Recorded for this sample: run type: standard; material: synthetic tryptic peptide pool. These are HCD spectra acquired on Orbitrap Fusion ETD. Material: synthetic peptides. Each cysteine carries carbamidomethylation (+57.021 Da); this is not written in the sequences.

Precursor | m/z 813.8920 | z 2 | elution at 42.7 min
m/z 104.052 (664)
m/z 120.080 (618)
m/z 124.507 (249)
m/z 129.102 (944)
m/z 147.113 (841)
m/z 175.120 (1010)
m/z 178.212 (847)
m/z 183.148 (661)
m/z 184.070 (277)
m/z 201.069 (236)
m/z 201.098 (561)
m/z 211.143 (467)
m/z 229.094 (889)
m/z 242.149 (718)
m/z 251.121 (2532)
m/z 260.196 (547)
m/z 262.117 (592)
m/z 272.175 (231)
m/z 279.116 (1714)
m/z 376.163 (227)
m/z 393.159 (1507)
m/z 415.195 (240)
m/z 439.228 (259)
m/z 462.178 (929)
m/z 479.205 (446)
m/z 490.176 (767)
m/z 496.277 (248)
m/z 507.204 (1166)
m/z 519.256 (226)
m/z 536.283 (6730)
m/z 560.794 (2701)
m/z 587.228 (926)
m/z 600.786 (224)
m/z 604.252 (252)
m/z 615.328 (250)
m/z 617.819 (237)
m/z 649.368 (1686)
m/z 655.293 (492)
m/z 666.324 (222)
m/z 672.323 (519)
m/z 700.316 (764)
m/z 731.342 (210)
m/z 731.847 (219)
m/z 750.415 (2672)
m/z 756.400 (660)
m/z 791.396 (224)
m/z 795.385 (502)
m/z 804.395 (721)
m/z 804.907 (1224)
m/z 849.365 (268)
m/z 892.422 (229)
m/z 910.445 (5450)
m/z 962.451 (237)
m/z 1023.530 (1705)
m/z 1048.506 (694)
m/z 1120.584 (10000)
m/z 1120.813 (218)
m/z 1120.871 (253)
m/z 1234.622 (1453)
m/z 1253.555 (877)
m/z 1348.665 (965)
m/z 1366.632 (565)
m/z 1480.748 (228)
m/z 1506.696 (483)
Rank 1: MFNNPICTLPTYR
Confidence in the match: very strong
Not ruled out: -
Molecular formula: C72H111N19O20S2; Explained intensity: 76%; Cleavages seen: 10 of 12; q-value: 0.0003; Order not fixed by the main ion series: M1-F2, T11-Y12
Fragment annotation: 104.052 is imm M; 120.080 is imm F; 175.120 is y1; 183.148 is PI-28 internal; 201.098 is NN-28 internal; 211.143 is PI internal; 229.094 is NN internal; 251.121 is a2; 262.117 is FN internal; 279.116 is b2; 376.163 is FNN internal; 393.159 is b3; 439.228 is y3; 479.205 is a4; 490.176 is b4-17; 507.204 is b4; 519.256 is y4-17; 536.283 is y4; 560.794 is y9^2; 587.228 is b5-17; 604.252 is b5; 617.819 is y10^2; 649.368 is y5; 666.324 is y11-17^2; 700.316 is b6-17; 750.415 is y6; 910.445 is y7; 1023.530 is y8; 1120.584 is y9; 1234.622 is y10; 1348.665 is y11